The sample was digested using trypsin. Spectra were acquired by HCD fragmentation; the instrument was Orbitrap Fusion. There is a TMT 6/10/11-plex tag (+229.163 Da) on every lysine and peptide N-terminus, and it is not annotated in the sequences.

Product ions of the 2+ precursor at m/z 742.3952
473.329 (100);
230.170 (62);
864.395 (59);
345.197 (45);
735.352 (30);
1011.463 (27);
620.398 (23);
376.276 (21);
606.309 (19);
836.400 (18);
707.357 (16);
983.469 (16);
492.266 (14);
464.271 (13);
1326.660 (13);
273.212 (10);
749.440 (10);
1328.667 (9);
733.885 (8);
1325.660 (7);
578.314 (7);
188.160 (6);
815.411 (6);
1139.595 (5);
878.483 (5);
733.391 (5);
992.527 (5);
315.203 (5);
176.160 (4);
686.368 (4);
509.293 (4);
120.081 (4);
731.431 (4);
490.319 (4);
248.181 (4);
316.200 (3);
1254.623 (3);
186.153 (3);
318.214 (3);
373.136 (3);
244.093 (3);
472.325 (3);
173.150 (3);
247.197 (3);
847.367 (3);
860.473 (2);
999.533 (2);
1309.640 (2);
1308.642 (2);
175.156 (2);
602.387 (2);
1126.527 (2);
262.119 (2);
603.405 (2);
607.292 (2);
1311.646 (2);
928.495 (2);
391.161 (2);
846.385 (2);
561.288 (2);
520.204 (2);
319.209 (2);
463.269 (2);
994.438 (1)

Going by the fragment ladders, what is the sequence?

Precursor m/z = 742.3952, charge = 2+, neutral mass = 1482.776 Da.

y series, reading in from the C-terminus, initial value water plus a proton (19.018):
y1 376.276: +357.258 = K(+229.16)
y2 473.329: +97.053 = P
y3 620.398: +147.069 = F
y4 749.440: +129.042 = E
y5 878.483: +129.043 = E
y6 992.527: +114.044 = N
y7 1139.595: +147.068 = F
Gap from the last y ion to MH+: 344.19 = D with the terminal +229.16

b series, N-terminal residue first, counted from a proton (1.007):
b1 345.197: +344.190 = D with the terminal +229.16
b2 492.266: +147.069 = F
b3 606.309: +114.043 = N
b4 735.352: +129.043 = E
b5 864.395: +129.043 = E
b6 1011.463: +147.068 = F
What is left from the last b ion to MH+ less water: 454.31 = maybe K(+229.16) + P; order not shown

Calculated mass 1482.776 Da; matched peptide DFNEEFPK.

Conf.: high
Explained peaks: 120.081 (immonium F) | 230.170 (whole tag) | 244.093 (int NE) | 262.119 (int FN) | 345.197 (b1+) | 373.136 (int NEE) | 376.276 (y1+) | 391.161 (int FNE) | 464.271 (a2+) | 473.329 (y2+) | 492.266 (b2+) | 520.204 (int FNEE) | 578.314 (a3+) | 602.387 (y3-H2O+) | 606.309 (b3+) | 620.398 (y3+) | 707.357 (a4+) | 731.431 (y4-H2O+) | 733.391 (p-H2O++) | 733.885 (p-NH3++) | 735.352 (b4+) | 749.440 (y4+) | 836.400 (a5+) | 846.385 (b5-H2O+) | 847.367 (b5-NH3+) | 860.473 (y5-H2O+) | 864.395 (b5+) | 878.483 (y5+) | 983.469 (a6+) | 992.527 (y6+) | 994.438 (b6-NH3+) | 1011.463 (b6+) | 1139.595 (y7+)
Likely interfering peptide: NLNDEIAHQDELINK, 3+, precursor 742.07. Ions: 490.319 (y2+) | 603.405 (y3+) | 686.368 (b4+) | 815.411 (b5+) | 928.495 (b6+) | 999.533 (b7+)